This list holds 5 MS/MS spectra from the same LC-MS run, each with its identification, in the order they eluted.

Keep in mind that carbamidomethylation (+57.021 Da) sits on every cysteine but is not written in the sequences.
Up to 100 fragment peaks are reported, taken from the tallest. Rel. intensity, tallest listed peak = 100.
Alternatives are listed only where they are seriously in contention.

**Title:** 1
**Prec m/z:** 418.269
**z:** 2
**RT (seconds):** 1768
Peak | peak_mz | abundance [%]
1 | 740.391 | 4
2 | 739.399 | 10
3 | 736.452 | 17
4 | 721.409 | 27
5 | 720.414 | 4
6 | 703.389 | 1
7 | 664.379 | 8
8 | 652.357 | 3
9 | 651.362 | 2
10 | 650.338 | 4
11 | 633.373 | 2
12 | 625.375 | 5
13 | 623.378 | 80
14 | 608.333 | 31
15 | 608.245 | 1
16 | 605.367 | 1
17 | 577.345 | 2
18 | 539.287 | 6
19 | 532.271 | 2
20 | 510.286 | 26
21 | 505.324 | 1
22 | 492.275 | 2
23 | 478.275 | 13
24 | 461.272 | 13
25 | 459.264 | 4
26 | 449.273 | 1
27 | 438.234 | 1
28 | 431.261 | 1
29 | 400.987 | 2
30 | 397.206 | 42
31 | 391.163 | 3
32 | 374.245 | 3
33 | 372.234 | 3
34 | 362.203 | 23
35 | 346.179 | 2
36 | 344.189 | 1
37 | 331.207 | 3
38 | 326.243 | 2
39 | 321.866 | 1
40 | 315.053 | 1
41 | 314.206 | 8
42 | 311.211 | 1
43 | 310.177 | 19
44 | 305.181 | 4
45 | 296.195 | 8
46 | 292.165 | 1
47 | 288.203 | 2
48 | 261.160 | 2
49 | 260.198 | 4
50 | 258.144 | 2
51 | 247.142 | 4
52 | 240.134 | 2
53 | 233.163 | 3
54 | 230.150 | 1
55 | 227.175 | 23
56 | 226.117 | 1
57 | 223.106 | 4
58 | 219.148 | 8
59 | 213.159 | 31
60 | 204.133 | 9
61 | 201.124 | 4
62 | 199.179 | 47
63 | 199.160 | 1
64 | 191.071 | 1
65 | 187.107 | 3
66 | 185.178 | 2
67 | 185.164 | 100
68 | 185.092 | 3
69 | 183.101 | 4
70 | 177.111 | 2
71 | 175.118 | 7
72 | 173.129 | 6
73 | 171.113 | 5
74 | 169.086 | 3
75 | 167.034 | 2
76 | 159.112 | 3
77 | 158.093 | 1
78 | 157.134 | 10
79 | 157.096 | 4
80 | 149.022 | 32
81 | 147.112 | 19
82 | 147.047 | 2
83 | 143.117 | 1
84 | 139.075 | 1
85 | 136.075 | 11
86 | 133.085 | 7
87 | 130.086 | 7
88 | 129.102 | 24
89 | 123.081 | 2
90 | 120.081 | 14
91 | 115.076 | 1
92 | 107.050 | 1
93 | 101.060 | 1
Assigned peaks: 185.164 [a2] | 623.378 [y5] | 199.179 [internal II-CO] | 397.206 [y3] | 213.159 [b2] | 510.286 [y4] | 129.102 [y1-H2O] | 227.175 [internal II] | 147.112 [y1] | 310.177 [y2] | 736.452 [y6] | 136.075 [Y immonium] | 296.195 [internal IIS-H2O] | 314.206 [internal IIS] | 130.086 [y1-NH3] | 173.129 [internal IS-CO] | 201.124 [internal IS] | 326.243 [b3] | 492.275 [y4-H2O] | 605.367 [y5-H2O] | 292.165 [y2-H2O]
Best candidate: VIIISYK
Assignment confidence: secure, 99%
Calculated monoisotopic mass: 834.5215 Da
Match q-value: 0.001
Organism: Bacillus subtilis

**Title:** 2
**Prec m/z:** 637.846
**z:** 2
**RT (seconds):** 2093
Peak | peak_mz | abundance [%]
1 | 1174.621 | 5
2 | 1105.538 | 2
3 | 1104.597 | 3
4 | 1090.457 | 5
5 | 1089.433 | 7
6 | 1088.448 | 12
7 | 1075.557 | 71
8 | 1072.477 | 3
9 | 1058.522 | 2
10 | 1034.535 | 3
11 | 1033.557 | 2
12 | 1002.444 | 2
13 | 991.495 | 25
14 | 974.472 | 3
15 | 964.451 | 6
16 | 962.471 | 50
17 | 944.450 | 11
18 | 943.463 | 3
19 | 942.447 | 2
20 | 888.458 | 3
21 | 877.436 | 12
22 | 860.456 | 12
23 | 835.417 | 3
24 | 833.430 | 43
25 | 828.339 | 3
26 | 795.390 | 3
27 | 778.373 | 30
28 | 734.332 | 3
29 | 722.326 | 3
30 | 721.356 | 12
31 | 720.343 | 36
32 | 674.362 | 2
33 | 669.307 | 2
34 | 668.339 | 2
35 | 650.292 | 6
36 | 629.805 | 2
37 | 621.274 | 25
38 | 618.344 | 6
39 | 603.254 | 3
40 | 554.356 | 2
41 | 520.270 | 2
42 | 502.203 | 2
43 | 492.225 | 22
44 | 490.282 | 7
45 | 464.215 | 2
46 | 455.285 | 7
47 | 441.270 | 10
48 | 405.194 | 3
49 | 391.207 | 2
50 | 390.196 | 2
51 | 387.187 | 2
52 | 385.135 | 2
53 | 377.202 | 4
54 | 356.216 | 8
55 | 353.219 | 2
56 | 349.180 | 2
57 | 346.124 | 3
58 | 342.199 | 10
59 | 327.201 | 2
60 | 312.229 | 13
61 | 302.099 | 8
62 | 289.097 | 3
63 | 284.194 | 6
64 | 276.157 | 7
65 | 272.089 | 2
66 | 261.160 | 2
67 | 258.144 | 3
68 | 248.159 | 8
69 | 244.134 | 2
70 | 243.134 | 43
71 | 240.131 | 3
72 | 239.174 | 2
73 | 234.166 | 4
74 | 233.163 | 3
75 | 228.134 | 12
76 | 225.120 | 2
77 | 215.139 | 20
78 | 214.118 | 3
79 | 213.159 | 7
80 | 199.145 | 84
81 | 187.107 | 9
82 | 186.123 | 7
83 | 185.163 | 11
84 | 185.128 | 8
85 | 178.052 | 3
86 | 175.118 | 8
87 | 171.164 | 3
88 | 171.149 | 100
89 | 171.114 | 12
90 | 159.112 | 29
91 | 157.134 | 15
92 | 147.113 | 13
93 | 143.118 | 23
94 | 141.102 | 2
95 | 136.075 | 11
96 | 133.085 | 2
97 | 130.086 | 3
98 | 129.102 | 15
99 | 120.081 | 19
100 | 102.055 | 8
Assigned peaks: 778.373 [y6] | 991.495 [y8] | 143.118 [a2] | 129.102 [y1-H2O] | 147.113 [y1] | 877.436 [y7] | 171.114 [b2] | 102.055 [E immonium] | 248.159 [y2] | 490.282 [y4] | 618.344 [y5] | 284.194 [b3] | 377.202 [y3] | 130.086 [y1-NH3] | 974.472 [y8-NH3]
Best candidate: GLINVCQIETK
Assignment confidence: probable, 90%
Calculated monoisotopic mass: 1273.6700 Da
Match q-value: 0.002
Organism: Bacillus subtilis
Another precursor seems to contribute: VVIELVESEEK (2+, m/z 637.35): 199.145 [b2] | 276.157 [y2] | 312.229 [b3] | 405.194 [y3] | 441.270 [b4] | 492.225 [y4] | 554.356 [b5] | 621.274 [y5] | 720.343 [y6] | 1174.621 [y10]

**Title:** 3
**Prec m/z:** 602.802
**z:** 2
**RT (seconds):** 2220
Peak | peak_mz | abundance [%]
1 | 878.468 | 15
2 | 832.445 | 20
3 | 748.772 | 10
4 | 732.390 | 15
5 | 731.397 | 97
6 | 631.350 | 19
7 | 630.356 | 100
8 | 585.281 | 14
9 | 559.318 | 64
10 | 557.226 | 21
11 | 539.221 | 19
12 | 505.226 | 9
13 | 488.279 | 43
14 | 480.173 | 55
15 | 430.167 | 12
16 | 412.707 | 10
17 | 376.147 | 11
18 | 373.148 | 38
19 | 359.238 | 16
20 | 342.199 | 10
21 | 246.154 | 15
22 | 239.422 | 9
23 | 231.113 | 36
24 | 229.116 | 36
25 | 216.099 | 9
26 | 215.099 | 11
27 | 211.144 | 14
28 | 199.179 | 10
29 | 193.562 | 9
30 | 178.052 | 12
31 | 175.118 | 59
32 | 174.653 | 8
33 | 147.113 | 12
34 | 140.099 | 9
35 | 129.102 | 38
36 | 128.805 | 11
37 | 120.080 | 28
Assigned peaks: 630.356 [y6] | 731.397 [y7] | 559.318 [y5] | 175.118 [y1] | 488.279 [y4] | 373.148 [b3] | 231.113 [a2] | 120.080 [F immonium] | 557.226 [b5-H2O] | 832.445 [y8] | 359.238 [y3] | 246.154 [y2]
Best candidate: (-17.03)-QFNTTAAELAR
Assignment confidence: secure, 99%
Calculated monoisotopic mass: 1203.5884 Da
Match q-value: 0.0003

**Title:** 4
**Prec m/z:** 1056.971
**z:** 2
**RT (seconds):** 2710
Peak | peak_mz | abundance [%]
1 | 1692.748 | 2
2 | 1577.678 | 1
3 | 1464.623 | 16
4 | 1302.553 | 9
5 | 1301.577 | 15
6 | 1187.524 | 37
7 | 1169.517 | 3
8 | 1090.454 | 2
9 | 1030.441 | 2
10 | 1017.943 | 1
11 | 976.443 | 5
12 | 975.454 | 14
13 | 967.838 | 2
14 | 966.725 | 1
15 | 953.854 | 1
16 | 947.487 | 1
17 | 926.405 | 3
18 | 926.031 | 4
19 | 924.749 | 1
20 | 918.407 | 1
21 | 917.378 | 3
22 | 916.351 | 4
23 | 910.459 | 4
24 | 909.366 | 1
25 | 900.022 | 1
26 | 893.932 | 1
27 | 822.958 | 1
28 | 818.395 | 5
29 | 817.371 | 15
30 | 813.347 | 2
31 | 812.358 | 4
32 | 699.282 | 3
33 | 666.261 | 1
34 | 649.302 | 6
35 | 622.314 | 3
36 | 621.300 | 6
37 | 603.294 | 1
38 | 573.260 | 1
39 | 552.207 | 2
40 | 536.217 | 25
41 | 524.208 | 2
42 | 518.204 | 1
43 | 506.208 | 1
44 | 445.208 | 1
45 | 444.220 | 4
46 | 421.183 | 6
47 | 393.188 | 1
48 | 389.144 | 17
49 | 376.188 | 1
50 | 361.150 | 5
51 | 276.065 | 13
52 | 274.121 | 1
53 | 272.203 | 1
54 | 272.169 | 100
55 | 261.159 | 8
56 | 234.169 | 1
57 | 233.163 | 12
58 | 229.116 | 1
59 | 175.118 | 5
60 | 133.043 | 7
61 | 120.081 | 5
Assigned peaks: 272.169 [y2] | 1187.524 [y11] | 536.217 [b4] | 1464.623 [y13] | 817.371 [y7] | 1301.577 [y12] | 975.454 [y9] | 276.065 [internal CD] | 233.163 [a2] | 261.159 [b2] | 133.043 [C(cam) immonium] | 621.300 [a5] | 649.302 [b5] | 421.183 [b3] | 120.081 [F immonium] | 175.118 [y1] | 812.358 [b6] | 444.220 [y4] | 926.405 [b7] | 1169.517 [y11-H2O] | 552.207 [internal CDIY] | 1692.748 [y15] | 274.121 [internal IC] | 573.260 [y5] | 229.116 [internal DI] | 518.204 [b4-H2O] | 909.366 [b7-NH3] | 393.188 [a3]
Best candidate: FICDIYNPDGTPFEGDPR
Assignment confidence: secure, 99%
Calculated monoisotopic mass: 2111.9259 Da
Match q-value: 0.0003
Organism: Bacillus subtilis

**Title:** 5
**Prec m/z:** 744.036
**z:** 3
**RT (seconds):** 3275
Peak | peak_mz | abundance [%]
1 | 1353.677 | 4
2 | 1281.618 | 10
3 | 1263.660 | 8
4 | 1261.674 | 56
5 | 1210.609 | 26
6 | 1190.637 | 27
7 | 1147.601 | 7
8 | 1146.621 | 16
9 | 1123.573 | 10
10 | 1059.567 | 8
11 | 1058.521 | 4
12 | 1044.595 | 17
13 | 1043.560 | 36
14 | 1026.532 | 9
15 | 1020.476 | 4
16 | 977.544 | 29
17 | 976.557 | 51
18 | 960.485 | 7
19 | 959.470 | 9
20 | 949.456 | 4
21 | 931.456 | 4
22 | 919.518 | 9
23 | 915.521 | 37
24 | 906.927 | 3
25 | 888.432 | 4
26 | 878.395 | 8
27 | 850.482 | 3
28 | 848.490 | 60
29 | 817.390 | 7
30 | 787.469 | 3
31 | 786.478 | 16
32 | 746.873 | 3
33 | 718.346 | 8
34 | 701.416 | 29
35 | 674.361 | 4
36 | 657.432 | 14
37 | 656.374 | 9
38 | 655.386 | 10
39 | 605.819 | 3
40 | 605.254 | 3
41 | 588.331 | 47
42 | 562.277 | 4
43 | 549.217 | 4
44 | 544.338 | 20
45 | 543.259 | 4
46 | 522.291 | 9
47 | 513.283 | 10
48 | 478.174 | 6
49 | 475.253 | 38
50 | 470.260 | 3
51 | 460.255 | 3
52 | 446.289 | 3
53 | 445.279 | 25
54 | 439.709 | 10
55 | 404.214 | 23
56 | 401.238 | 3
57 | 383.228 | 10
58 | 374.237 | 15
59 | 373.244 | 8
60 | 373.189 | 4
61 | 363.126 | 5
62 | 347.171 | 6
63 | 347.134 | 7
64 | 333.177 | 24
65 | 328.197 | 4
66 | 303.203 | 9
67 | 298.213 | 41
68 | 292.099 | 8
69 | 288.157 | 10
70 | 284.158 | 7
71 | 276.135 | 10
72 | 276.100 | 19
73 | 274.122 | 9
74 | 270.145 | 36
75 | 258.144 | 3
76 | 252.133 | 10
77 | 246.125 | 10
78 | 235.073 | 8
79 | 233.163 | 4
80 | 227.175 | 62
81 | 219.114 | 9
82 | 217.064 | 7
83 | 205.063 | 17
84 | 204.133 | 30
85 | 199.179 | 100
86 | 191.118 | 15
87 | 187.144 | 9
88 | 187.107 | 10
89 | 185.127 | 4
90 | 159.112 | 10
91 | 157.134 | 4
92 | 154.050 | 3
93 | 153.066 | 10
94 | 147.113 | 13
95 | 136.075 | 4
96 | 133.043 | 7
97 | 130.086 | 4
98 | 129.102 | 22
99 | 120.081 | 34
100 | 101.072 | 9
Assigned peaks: 848.490 [y8] | 976.557 [y10] | 588.331 [y6] | 475.253 [y5] | 270.145 [b3-H2O] | 120.081 [F immonium] | 701.416 [y7] | 1210.609 [y12] | 333.177 [y3] | 404.214 [y4] | 129.102 [y1-H2O] | 276.100 [internal GM(+15.99)A] | 1146.621 [y12-CH4SO] | 147.113 [y1] | 187.107 [b2] | 288.157 [b3] | 1123.573 [y11] | 383.228 [b4-H2O] | 276.135 [internal GAF] | 159.112 [a2] | 919.518 [y9] | 373.244 [a4] | 878.395 [b8] | 1263.660 [y13-H2O] | 133.043 [C(cam) immonium] | 1020.476 [b10] | 543.259 [b5-H2O] | 130.086 [y1-NH3] | 949.456 [b9] | 674.361 [b6] | 931.456 [b9-H2O] | 401.238 [b4] | 906.927 [y18-NH3²⁺] | 605.819 [y12²⁺] | 258.144 [y2-H2O]
Best candidate: VSTICIGM(+15.99)AASM(+15.99)GAFLLAAGEK
Assignment confidence: secure, 99%
Calculated monoisotopic mass: 2229.0843 Da
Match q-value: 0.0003
Organism: Bacillus subtilis
Another precursor seems to contribute: LIAFQEEIVAAVGK (2+, m/z 744.43): 204.133 [y2] | 227.175 [b2] | 298.213 [b3] | 303.203 [y3] | 374.237 [y4] | 445.279 [b4] | 657.432 [y7] | 1190.637 [y11] | 1261.674 [y12]

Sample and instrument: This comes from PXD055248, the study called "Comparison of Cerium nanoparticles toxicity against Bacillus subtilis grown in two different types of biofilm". Source species: Bacillus subtilis. The study compares the proteome of Bacillus subtilis grown in two biofilm modes, pellicle biofilm and swarming, and the bacterial response to cerium oxide and SiO2 nanoparticles at high and low concentrations in each mode. Shotgun proteomics was used to find differences linked to growth mode, such as sporulation, and to nanoparticle exposure, such as iron homeostasis. Cell pellets lysed in urea/CTAB buffer, proteins embedded in photopolymerised polyacrylamide plugs, reduced, alkylated, in-gel trypsin digestion; nanoLC C18 (nanoACQUITY) coupled to Q Exactive Plus, positive mode, top-10 data-dependent HCD. The sample: strain: NCIB3610. The digestion used trypsin.